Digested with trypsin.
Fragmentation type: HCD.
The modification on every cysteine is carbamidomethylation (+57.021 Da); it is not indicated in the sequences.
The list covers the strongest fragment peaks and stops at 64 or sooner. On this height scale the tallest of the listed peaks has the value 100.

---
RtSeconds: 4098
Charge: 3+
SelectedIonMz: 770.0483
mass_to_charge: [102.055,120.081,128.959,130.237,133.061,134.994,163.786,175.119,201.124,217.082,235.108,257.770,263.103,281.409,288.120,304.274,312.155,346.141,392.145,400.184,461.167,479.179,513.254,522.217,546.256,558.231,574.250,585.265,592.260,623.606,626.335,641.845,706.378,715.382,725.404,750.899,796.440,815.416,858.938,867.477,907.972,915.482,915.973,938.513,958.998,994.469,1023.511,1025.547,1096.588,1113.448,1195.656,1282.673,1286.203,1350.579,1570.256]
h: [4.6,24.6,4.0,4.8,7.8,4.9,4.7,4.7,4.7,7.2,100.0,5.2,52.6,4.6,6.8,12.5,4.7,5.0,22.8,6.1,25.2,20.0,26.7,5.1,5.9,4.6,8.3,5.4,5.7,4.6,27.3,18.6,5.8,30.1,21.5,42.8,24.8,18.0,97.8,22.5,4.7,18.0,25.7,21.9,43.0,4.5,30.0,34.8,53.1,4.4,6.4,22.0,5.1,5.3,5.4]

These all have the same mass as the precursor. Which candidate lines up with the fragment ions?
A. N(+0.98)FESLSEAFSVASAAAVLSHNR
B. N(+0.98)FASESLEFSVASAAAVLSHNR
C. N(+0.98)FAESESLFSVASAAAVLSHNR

Answer: A
Matched b and y ions stand at 23 for A, 15 for B and 15 for C.

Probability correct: 99%
Peak labels: 102.055 is Imm-E; 120.081 is Imm-F; 175.119 is y1; 201.124 is int SL; 217.082 is int ES; 235.108 is a2; 263.103 is b2; 288.120 is int SEA; 392.145 is b3; 461.167 is b4-H2O; 479.179 is b4; 513.254 is y4; 574.250 is b5-H2O; 592.260 is b5; 626.335 is y5; 641.845 is y13²⁺; 706.378 is y14-H2O²⁺; 715.382 is y14²⁺; 725.404 is y6; 750.899 is y15²⁺; 796.440 is y7; 815.416 is y16²⁺; 858.938 is y17²⁺; 867.477 is y8; 915.482 is y18²⁺; 938.513 is y9; 958.998 is y19²⁺; 1023.511 is y20²⁺; 1025.547 is y10; 1096.588 is y11; 1195.656 is y12; 1282.673 is y13